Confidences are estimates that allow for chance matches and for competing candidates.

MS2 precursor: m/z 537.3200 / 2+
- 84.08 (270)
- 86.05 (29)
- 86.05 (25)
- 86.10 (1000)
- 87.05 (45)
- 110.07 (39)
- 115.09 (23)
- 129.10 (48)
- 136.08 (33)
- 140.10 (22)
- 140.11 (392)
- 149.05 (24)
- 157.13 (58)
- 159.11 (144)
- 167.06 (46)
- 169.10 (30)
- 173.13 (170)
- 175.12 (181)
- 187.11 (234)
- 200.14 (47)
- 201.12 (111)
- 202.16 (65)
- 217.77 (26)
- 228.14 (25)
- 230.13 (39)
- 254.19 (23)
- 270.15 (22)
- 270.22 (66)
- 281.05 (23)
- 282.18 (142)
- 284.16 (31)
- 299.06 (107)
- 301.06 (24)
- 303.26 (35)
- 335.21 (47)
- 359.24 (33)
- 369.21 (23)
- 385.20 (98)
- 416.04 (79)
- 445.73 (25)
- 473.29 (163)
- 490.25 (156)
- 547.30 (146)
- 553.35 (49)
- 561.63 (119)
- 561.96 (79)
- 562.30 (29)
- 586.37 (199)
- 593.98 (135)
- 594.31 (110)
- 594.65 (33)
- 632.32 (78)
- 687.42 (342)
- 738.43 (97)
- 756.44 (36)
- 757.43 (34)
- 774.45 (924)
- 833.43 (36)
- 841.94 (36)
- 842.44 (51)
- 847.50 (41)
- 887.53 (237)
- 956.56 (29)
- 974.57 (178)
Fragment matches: 86.10 [imm(L/I)], 159.11 [a(2)], 169.10 [b(2)-H2O], 173.13 [int(SI-CO)], 175.12 [y(1)], 187.11 [b(2)], 200.14 [int(LN-CO)], 201.12 [int(SI)], 228.14 [int(LN)], 282.18 [b(3)-H2O], 335.21 [y(5)-H2O++], 359.24 [y(2)], 369.21 [b(4)-H2O], 473.29 [y(3)], 586.37 [y(4)], 687.42 [y(5)], 756.44 [y(6)-H2O], 774.45 [y(6)], 887.53 [y(7)], 956.56 [y(8)-H2O], 974.57 [y(8)]
Call: VSISTLNK[+56.0262]R (confidence 90%)
Mods: propionylation on K8 | Calculated monoisotopic mass: 1072.6241 Da | Precursor mass error: +1.3 ppm | Matched intensity: 59% | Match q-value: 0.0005 | Protein match: Neuronal growth regulator 1 (NEGR1, Q7Z3B1) | Organism: Homo sapiens

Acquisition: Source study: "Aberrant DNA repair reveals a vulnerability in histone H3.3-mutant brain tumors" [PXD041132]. The specimen is from Homo sapiens. The sample: strain: U2OS; material: cells (histone gel bands from total extract). Digested with trypsin. For these measurements the instrument was Q Exactive HF and fragmentation was done by HCD.